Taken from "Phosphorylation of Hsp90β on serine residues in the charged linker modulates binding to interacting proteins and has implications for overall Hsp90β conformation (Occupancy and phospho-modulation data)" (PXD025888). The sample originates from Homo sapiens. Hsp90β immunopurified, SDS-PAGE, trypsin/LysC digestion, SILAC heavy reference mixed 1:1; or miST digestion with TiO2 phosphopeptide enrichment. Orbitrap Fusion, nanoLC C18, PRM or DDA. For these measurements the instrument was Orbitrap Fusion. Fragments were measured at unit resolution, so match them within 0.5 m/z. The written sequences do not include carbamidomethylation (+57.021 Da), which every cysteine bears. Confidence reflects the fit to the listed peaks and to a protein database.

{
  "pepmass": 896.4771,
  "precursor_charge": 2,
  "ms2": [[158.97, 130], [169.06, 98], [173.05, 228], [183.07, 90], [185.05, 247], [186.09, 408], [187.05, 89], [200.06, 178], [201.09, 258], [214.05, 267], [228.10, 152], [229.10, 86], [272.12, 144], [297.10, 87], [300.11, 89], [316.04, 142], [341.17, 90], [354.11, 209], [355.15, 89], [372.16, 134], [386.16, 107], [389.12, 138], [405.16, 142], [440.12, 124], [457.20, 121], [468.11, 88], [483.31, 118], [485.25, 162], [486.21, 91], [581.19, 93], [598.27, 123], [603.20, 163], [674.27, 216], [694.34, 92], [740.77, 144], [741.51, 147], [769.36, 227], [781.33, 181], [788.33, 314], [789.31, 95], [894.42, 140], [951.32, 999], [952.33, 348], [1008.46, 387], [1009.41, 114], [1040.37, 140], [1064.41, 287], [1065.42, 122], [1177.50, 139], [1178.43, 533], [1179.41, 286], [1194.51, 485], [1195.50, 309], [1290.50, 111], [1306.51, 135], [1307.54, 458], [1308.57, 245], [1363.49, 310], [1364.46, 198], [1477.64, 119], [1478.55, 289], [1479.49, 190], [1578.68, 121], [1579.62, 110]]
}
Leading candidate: NVTGILWNLSSSDHLK[Label:13C(6)15N(2)]
Probability: 0.99
Matched intensity: 38% | Protein: Plakophilin-3 (PKP3, Q9Y446) | Location: 422-437 | Measured neutral mass: 1790.940 Da | Order taken from the database: N1-V2, S11-D13, H14-K16
Ions assigned: imm W 158.97, a2 186.09, b2 214.05, b3-H2O 297.10, b4-H2O 354.11, b4 372.16, y3 405.16, a5 457.20, b5-NH3 468.11, b5 485.25, b6-NH3 581.19, b6 598.27, y6 694.34, y7 781.33, y8 894.42, y9 1008.46, y9 isotope 1009.41, y10-NH3 1177.50, y10 1194.51, y10 isotope 1195.50, y11 1307.54, y11 isotope 1308.57, y13 1477.64, y14 1578.68, y14 isotope 1579.62